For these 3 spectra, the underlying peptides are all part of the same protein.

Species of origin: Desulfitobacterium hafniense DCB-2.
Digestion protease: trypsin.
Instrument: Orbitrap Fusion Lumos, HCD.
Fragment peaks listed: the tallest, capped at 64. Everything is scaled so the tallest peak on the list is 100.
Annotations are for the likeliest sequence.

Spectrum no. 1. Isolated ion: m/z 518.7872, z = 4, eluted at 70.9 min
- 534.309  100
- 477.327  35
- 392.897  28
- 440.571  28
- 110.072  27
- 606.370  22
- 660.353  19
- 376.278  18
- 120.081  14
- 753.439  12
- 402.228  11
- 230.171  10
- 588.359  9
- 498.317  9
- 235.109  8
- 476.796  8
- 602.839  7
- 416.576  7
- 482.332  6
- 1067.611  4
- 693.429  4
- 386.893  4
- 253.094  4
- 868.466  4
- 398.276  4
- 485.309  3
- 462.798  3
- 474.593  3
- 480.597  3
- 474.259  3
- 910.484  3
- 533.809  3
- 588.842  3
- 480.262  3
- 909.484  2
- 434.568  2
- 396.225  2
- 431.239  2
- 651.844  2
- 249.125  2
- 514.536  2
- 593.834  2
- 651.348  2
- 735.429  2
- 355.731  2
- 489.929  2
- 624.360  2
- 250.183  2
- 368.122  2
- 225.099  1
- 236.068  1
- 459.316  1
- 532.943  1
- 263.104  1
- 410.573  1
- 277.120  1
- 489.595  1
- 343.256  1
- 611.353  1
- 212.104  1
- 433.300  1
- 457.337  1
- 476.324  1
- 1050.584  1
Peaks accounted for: 376.278 y1, 477.327 y2, 606.370 y3, 753.439 y4, 868.466 y5, 343.256 b1, 250.183 b2^2+, 355.731 b4^2+, 476.796 b6^2+, 1067.611 b7, 534.309 b7^2+, 602.839 b8^2+, 402.228 b8^3+, 660.353 b9^2+, 440.571 b9^3+, 489.595 b10^3+, 459.316 y2-18, 588.359 y3-18, 735.429 y4-18, 482.332 b2-17, 693.429 b4-17, 1050.584 b7-17, 593.834 b8-18^2+, 651.348 b9-18^2+, 651.844 b9-17^2+, 514.536 prec-17^4+, 212.104 int. PN, 225.099 int. DH-28, 235.109 int. DF-28, 249.125 int. FE-28, 253.094 int. DH, 263.104 int. DF, 277.120 int. FE, 368.122 int. DHD, 110.072 imm. H, 120.081 imm. F, 230.171 cleaved tag, 489.929 b10^3+ isotope
Sequence: [TMT6plex]-LRPNIEDHDFETK[TMT6plex] - very high

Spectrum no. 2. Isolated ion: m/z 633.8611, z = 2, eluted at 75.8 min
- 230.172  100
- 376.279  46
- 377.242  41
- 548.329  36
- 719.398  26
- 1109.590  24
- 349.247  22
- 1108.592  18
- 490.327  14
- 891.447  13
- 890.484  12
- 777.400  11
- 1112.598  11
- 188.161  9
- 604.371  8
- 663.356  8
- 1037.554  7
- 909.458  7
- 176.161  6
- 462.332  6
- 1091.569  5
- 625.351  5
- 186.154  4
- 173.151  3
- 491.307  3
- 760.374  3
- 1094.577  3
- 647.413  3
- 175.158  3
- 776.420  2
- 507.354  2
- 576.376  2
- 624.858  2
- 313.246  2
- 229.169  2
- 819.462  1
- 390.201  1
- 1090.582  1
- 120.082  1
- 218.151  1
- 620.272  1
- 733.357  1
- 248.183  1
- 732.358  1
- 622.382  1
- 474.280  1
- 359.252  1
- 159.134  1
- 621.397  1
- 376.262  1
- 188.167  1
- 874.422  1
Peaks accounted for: 376.279 y1, 491.307 y2, 548.329 y3, 663.356 y4, 777.400 y5, 890.484 y6, 377.242 b1, 490.327 b2, 604.371 b3, 719.398 b4, 776.420 b5, 891.447 b6, 359.252 y1-17, 474.280 y2-17, 760.374 y5-17, 874.422 b6-17, 349.247 a1, 462.332 a2, 576.376 a3, 624.858 prec-18^2+, 625.351 prec-17^2+, 120.082 imm. F, 230.172 cleaved tag
Sequence: [TMT6plex]-FLNDGDK[TMT6plex] - very high

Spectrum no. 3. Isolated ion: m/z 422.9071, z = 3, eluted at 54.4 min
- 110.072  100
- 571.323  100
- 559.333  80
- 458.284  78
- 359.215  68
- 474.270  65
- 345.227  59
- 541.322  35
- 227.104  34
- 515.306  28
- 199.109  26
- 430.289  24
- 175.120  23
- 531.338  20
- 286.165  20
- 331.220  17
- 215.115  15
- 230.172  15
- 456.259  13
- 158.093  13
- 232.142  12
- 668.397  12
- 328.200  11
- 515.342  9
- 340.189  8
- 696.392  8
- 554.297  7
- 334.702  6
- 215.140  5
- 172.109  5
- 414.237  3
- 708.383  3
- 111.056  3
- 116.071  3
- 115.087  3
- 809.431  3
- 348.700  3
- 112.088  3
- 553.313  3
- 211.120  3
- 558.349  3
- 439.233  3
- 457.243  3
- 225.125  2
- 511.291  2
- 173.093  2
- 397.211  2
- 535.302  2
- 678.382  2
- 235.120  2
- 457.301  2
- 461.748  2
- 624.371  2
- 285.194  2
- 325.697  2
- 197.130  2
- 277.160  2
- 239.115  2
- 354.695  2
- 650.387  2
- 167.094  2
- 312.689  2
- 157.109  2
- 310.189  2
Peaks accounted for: 175.120 y1, 232.142 y2, 345.227 y3, 474.270 y4, 571.323 y5, 286.165 y5^2+, 708.383 y6, 354.695 y6^2+, 809.431 y7, 359.215 b1, 458.284 b2, 559.333 b3, 696.392 b4, 348.700 b4^2+, 461.748 b6^2+, 157.109 y1-18, 158.093 y1-17, 215.115 y2-17, 328.200 y3-17, 456.259 y4-18, 457.243 y4-17, 553.313 y5-18, 554.297 y5-17, 277.160 y5-18^2+, 541.322 b3-18, 678.382 b4-18, 331.220 a1, 430.289 a2, 531.338 a3, 668.397 a4, 199.109 int. PE-28, 211.120 int. TH-28, 227.104 int. PE, 235.120 int. HP, 239.115 int. TH, 340.189 int. PEL, 397.211 int. PELG, 110.072 imm. H, 112.088 imm. R-17, 230.172 cleaved tag
Sequence: [TMT6plex]-EVTHPELGR - very high

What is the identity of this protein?
Translation initiation factor IF-3 (infC, B8FZK0).

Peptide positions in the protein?
LRPNIEDHDFETK (117-129), FLNDGDK (136-142), EVTHPELGR (153-161).

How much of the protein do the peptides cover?
That is 29 of 198 residues, so 15%.